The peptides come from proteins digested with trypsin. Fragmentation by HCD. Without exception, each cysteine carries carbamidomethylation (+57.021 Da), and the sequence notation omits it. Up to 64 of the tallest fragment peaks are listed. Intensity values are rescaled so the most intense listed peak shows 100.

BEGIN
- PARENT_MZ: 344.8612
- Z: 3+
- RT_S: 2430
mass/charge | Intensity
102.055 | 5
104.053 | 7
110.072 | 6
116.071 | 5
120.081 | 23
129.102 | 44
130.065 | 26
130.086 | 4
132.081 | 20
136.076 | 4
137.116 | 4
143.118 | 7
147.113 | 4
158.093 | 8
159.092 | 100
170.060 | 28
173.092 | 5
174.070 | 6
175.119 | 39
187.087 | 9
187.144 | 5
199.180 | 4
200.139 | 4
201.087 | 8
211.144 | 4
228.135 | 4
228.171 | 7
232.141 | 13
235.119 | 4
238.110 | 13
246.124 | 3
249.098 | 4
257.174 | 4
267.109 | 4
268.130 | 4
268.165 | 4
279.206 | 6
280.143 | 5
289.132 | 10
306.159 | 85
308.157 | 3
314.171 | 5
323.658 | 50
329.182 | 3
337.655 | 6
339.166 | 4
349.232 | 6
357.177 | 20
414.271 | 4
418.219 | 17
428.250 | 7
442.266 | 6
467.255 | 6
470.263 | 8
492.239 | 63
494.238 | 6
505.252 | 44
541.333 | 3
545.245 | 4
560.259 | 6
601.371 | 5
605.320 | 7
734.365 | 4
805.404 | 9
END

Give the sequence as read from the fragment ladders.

Precursor m/z 344.8612 at 3+ works out to 1031.562 Da neutral mass.

y ions in order from the C-terminus, measured from water plus a proton (19.018):
y1 175.119: +156.101 = R
y2 306.159: +131.040 = M
y3 492.239: +186.080 = W
y4 605.320: +113.081 = L/I
y5 734.365: +129.045 = E
y6 805.404: +71.039 = A
What remains between the final y ion and the whole peptide (MH+)? 227.17 = a gap (could be K + V, in either order)

With a proton (1.007) as the starting point, the b ladder from the N-terminus reads:
b2 228.171: +227.164 = a gap (could be K + V, in either order)
b4 428.250: +200.079 = a gap (could be A + E, in either order)
b5 541.333: +113.083 = L/I
Between the last b ion and the whole peptide (MH+ - H2O): 473.23 = a stretch that the mass alone does not identify

The steps fix <gap 227.164>AELWMR, where a mass stands for residues that they leave open. L stands for leucine or isoleucine, which have the same mass.

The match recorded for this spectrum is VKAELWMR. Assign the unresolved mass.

Gap 227.164 -> VK (227.163)
Whole peptide: calculated 1031.559 Da, measured 1031.562.

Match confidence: very high, 99%
Annotation: imm(W) at 159.092; y2 at 306.159; y3 at 492.239; y1 at 175.119; y3-NH3 2+ at 238.110; y2-NH3 at 289.132; y6 at 805.404; y1-NH3 at 158.093; internal-AE at 201.087; b4 at 428.250; y4 at 605.320; imm(M) at 104.053; b2 at 228.171; y7 2+ at 467.255; internal-KAEL at 442.266; internal-AE-CO at 173.092; imm(E) at 102.055; internal-AEL at 314.171; y5 at 734.365; internal-KA at 200.139; b2-NH3 at 211.144; internal-KAE at 329.182; b5 at 541.333